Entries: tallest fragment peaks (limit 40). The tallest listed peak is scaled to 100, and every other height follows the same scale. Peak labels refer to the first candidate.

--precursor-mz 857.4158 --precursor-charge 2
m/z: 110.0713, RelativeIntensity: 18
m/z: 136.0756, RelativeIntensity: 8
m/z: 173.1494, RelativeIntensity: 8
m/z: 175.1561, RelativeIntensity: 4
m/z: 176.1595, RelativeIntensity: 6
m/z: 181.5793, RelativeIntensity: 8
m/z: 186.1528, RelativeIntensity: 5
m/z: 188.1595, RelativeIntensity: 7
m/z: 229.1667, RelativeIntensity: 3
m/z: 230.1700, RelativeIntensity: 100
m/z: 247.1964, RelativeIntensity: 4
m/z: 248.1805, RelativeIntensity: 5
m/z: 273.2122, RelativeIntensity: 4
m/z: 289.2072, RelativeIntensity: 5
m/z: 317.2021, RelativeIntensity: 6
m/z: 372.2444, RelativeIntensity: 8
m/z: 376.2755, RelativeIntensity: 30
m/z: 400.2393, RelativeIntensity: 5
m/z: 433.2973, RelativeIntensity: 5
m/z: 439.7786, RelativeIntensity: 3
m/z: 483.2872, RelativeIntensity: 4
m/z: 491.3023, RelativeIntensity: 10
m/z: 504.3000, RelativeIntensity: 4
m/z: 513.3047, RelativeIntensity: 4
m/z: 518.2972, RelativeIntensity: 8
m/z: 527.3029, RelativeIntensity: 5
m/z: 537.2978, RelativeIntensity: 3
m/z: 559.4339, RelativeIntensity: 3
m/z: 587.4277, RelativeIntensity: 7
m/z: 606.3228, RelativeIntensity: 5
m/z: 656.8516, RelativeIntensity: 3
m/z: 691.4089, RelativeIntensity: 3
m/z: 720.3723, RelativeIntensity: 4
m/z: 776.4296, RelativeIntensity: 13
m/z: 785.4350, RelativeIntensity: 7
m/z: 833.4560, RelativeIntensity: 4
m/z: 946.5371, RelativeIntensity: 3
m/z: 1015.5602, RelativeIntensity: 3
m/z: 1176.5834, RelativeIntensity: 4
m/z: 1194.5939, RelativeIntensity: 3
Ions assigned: 376.2755 is y1 | 491.3023 is y2 | 720.3723 is y4 | 833.4560 is y5 | 946.5371 is y6 | 317.2021 is b1 | 1015.5602 is y7-H3PO4 | 400.2393 is b2-CH4SO | 537.2978 is b3-CH4SO | 289.2072 is a1 | 110.0713 is imm H | 230.1700 is intact tag
Peptide: [TMT6plex]-SM[Oxidation]HS[Phospho]LLNDDK[TMT6plex]
Confidence: very high
Runners-up: n/a
Matched intensity: 56% | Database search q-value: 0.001 | Observed mass: 1712.817 Da

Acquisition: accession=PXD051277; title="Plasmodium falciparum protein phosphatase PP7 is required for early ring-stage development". The sample comes from Plasmodium falciparum 3D7. The peptides come from proteins digested with trypsin. Instrument = Orbitrap Eclipse; fragmentation = HCD.